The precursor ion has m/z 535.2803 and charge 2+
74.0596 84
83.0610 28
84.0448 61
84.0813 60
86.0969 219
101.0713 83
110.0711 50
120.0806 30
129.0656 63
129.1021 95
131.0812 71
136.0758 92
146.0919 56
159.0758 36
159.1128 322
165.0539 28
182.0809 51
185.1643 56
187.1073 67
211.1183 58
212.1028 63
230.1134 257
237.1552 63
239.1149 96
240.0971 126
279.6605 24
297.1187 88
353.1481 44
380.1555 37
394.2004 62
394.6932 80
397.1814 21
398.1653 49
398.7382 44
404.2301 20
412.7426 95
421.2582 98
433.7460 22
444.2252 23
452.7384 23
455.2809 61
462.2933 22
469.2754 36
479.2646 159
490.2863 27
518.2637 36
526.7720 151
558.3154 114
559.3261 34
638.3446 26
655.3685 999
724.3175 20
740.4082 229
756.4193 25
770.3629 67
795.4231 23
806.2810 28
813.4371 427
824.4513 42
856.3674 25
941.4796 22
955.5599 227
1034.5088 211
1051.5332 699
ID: QQGTPHRVF
Probability correct: 99%
Calculated monoisotopic mass: 1068.5465 Da | Mass error: -0.4 ppm | Share of listed intensity explained: 43% | Protein's organism: Homo sapiens | Order not shown by the fragments: R7-V8
Annotated peaks: 421.26 = y3; 558.32 = y4; 279.66 = y4++; 655.37 = y5; 756.42 = y6; 813.44 = y7; 941.48 = y8; 452.74 = b8++; 404.23 = y3-NH3; 638.34 = y5-NH3; 795.42 = y7-H2O; 239.11 = b2-H2O; 240.10 = b2-NH3; 297.12 = b3-NH3; 397.18 = b4-H2O; 398.17 = b4-NH3; 394.20 = b7-H2O++; 394.69 = b7-NH3++; 444.23 = b8-NH3++; 101.07 = a1; 526.77 = p-NH3++; 490.29 = internal PHRV; 74.06 = imm(T); 84.04 = imm(Q-NH3); 110.07 = imm(H); 120.08 = imm(F)

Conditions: The sample material stems from Homo sapiens. Conditions of this sample: extract: MHC class I immunoprecipitated peptides. The samples were not digested with a protease. The instrument in this experiment was orbitrap.